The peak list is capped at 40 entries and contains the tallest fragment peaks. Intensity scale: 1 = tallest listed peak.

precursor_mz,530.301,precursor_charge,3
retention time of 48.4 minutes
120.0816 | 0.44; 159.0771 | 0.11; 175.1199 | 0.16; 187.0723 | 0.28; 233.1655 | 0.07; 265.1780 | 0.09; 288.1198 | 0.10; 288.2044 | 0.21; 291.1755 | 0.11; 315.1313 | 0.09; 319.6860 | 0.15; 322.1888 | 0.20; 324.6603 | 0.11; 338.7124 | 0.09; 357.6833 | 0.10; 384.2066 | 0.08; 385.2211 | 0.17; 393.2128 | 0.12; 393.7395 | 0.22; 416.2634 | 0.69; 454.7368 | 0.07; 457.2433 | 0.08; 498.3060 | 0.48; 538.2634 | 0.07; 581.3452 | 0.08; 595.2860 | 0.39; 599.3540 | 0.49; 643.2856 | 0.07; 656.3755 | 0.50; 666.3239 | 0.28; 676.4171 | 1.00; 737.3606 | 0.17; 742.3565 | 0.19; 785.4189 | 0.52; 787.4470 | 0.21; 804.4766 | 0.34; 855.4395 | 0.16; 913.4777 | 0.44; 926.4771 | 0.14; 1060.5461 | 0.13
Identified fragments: y1 = 175.1199 | y2 = 288.2044 | y3 = 416.2634 | y4++ = 265.1780 | y5 = 676.4171 | y5++ = 338.7124 | y6 = 804.4766 | b3 = 385.2211 | b4 = 498.3060 | b5 = 599.3540 | b6 = 656.3755 | b7 = 785.4189 | b7++ = 393.2128 | b8 = 913.4777 | b8++ = 457.2433 | b9 = 1060.5461 | y6-NH3 = 787.4470 | b5-H2O = 581.3452 | b5-H2O++ = 291.1755 | b6-H2O++ = 319.6860 | b7-H2O++ = 384.2066 | internal TG = 159.0771 | internal GE = 187.0723 | internal TGE = 288.1198 | internal GEQ = 315.1313 | F immonium = 120.0816
Leading candidate: RDLLTGEQFIQLR [0.99]
Chemical formula: C70H117N21O21
Calculated monoisotopic mass: 1587.8733 Da
Bonds covered: 10 of 12
Measured neutral mass: 1587.881 Da

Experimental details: Sample: Homo sapiens. The technique used to fragment the peptides was HCD.